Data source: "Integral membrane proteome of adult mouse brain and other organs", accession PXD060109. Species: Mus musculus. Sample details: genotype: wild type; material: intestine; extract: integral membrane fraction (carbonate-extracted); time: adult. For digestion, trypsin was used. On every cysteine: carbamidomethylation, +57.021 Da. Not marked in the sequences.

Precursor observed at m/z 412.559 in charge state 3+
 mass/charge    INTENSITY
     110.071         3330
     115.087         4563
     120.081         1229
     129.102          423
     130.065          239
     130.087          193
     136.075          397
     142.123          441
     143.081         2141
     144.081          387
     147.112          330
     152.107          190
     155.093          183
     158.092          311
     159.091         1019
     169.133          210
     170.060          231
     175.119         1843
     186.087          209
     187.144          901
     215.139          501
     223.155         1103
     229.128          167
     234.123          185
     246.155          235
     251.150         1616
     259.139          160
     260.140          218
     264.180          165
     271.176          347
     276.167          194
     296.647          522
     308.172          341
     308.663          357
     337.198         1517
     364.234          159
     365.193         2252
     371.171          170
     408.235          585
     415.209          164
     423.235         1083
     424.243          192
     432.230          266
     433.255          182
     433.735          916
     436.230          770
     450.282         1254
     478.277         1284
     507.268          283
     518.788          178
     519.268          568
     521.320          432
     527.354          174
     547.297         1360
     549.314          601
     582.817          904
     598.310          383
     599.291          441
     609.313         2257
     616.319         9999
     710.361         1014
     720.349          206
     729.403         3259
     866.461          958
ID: AAGGLHLPSWAR
Chance of being right: 0.99
Molecular formula: C56H86N18O14
Calculated mass: 1234.6571 Da
Matched intensity: 68%
Backbone bonds with an ion: 10 of 11
Taxon: Mus musculus
Ions assigned:
ion	m/z
imm H	110.07
a2	115.09
b2	143.08
y1-NH3	158.09
imm W	159.09
y1	175.12
int(AGG)	186.09
int(LH-CO)	223.16
y2-NH3	229.13
y2	246.16
int(LH)	251.15
y4^2	260.14
int(GLH)	308.17
y5^2	308.66
int(LHL)	364.23
int(GGLH)	365.19
int(PSW)	371.17
y3-NH3	415.21
y3	432.23
y7^2	433.74
b6	507.27
y9^2	518.79
y4	519.27
y10^2	547.30
y11^2	582.82
y5-H2O	598.31
y5-NH3	599.29
y5	616.32
y6	729.40
y7	866.46